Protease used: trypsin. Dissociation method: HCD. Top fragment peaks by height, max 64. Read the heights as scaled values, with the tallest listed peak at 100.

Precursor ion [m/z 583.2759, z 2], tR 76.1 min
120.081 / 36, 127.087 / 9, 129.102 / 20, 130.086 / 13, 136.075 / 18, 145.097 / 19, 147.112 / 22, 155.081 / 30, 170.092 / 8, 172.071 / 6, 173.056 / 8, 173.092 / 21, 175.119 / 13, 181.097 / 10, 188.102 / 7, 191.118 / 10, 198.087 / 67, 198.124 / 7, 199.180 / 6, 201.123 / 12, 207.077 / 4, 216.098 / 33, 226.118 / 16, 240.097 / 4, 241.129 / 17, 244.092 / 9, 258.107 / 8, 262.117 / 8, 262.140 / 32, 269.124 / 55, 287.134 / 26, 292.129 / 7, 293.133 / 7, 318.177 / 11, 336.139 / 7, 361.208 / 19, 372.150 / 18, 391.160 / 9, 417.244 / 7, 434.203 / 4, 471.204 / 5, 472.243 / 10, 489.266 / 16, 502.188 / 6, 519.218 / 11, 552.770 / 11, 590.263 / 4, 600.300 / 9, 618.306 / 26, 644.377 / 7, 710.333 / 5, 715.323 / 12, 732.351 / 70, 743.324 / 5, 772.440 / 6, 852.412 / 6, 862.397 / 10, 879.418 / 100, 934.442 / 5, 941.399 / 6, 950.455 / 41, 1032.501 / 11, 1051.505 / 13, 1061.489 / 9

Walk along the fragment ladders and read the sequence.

The neutral mass calculated from the precursor m/z 583.2759 and charge 2+ is 1164.537 Da.

y-ion ladder, read starting at the C-terminus, from H2O plus a proton (19.018):
y1 147.112: +128.094 = K
y2 262.140: +115.028 = D
y3 361.208: +99.068 = V
y4 489.266: +128.058 = Q
y5 618.306: +129.040 = E
y6 732.351: +114.045 = N
y7 879.418: +147.067 = F
y8 950.455: +71.037 = A
y9 1051.505: +101.050 = T
Final y -> MH+: 114.04 = a mass that would fit N, or G + G

For the b series, read from the N-terminus and start from a proton (1.007):
b2 216.098: +215.091 = a gap consistent with N + T, or Q + S
b3 287.134: +71.036 = A
b4 434.203: +147.069 = F

The steps fix <gap 114.04>TAFNEQVDK, where a mass stands for residues that they leave open.

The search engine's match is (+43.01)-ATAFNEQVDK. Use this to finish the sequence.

(+43.01)-A accounts for the 114.04 gap (calc. 114.043).
Calculated mass 1164.541 Da; observed 1164.537 Da.

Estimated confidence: confident, 99%
Labelled peaks: {"y7": 879.42, "y6": 732.35, "b2-H2O": 198.09, "b3-H2O": 269.12, "y8": 950.46, "imm F": 120.08, "b2": 216.10, "y2": 262.14, "int. TA-H2O": 155.08, "b3": 287.13, "y5": 618.31, "y1": 147.11, "int. TA": 173.09, "y1-H2O": 129.10, "int. TA-CO": 145.10, "y3": 361.21, "int. NEQ": 372.15, "y4": 489.27, "y9": 1051.51, "y1-NH3": 130.09, "y6-NH3": 715.32, "int. FNEQ": 519.22, "y4-NH3": 472.24, "y7-NH3": 862.40, "int. FNE": 391.16, "int. NE": 244.09, "y5-H2O": 600.30, "int. FN": 262.12, "int. EQ": 258.11, "a2": 188.10, "int. EQ-H2O": 240.10, "b4": 434.20}